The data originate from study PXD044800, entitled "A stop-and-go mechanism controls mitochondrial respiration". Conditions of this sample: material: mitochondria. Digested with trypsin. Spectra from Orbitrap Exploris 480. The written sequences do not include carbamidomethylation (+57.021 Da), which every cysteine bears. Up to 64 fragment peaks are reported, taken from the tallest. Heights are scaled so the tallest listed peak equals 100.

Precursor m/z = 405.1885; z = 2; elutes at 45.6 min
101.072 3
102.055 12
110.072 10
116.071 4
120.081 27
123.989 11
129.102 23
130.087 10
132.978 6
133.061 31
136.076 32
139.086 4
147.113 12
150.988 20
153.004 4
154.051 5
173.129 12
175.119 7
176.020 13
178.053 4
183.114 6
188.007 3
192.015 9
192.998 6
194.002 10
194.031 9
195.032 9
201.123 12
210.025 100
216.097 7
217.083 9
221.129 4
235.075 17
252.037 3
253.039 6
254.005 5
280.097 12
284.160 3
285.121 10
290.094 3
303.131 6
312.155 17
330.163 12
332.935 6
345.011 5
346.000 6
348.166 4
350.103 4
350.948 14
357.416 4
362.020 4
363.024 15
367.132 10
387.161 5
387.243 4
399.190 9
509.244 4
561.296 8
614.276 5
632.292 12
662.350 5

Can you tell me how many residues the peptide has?
It contains 7 residues.

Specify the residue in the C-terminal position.
N, that is, asparagine.

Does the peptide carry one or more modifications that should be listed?
Yes. What should be reported: oxidation on M6.

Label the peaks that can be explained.
133.06  y1 +N
280.10  y2 +M[Oxidation]
367.13  y3 +S
201.12  b2 +IS
330.16  b3 +E
216.10  y2-64
303.13  y3-64
350.10  y3-17
632.29  y6-64
183.11  b2-18
312.16  b3-18
173.13  a2
102.06  immonium E

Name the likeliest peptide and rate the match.
ISELSM[Oxidation]N
Confidence: 95%

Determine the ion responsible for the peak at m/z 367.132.
The ion y3 accounts for m/z 367.132: the last 3 residues (SMN), charge 1+.